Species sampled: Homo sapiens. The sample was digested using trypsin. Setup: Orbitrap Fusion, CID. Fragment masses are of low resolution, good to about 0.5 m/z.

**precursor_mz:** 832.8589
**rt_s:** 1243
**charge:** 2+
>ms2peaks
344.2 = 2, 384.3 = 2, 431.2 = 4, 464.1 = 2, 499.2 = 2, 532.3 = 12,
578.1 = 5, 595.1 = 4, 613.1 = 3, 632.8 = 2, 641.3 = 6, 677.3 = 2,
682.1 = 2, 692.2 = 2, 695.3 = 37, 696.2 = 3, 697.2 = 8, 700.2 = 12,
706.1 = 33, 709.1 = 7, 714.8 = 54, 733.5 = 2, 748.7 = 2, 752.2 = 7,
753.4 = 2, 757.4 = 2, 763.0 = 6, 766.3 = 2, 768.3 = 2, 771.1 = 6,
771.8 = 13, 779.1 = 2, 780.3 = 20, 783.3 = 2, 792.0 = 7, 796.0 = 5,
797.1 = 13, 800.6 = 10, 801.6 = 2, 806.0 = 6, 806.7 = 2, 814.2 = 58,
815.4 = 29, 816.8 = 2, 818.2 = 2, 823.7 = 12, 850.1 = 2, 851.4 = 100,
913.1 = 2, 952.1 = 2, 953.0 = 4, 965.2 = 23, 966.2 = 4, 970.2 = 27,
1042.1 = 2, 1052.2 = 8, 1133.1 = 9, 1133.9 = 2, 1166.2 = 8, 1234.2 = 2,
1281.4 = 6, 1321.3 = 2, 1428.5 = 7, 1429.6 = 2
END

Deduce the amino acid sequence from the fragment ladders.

Precursor record: m/z 832.8589 | charge 2+ | neutral mass 1663.703 Da.

Starting from water plus a proton (19.018), the y series reads from the C-terminus:
y 499.2: +480.2 = an open gap
y 613.1: +113.9 = N
y 700.2: +87.1 = S
y 814.2: +114.0 = N
y 970.2: +156.0 = a mass that would fit R, or G + V
y 1133.1: +162.9 = Y
y 1321.3: +188.2 = a mass that would fit G + M, or S + T
How far from the last y ion to MH+? 343.4 = N with the terminal +229.16

b-ion series, N-terminus onward, starting at 1.007 (a proton):
b1 344.2: +343.2 = N with the terminal +229.16
b2 431.2: +87.0 = S
b3 532.3: +101.1 = T
b4 695.3: +163.0 = Y
b5 752.2: +56.9 = G
b6 851.4: +99.2 = V
b7 965.2: +113.8 = N
b8 1052.2: +87.0 = S
b9 1166.2: +114.0 = N
b10 1281.4: +115.2 = D
b11 1428.5: +147.1 = possibly F, or M(+15.99)
What is left from the last b ion to MH+ less water: 218.2 = a mass that would fit A + F, or A + M(+15.99), or M + S

That gives (tmt)-NSTYGVNSND<147.1><218.2>; these steps do not settle the rest.

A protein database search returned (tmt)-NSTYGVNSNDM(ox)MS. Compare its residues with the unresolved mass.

Gap 147.1 -> M(ox) (147.035)
Gap 218.2 -> MS (218.073)
Calculated mass 1663.702 Da; observed 1663.703 Da.

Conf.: 0.98
Peak assignments:
y4 499.2
y5 613.1
y6 700.2
y7 814.2
y9 970.2
y10 1133.1
y12 1321.3
b1 344.2
b2 431.2
b3 532.3
b4 695.3
b5 752.2
b6 851.4
b7 965.2
b8 1052.2
b9 1166.2
b10 1281.4
b11 1428.5
y5-H2O 595.1
y7-H2O 796.0
y7-NH3 797.1
b4-H2O 677.3
p-H2O^2 823.7
b4 M+1 696.2
y7 M+1 815.4
b7 M+1 966.2
b11 M+1 1429.6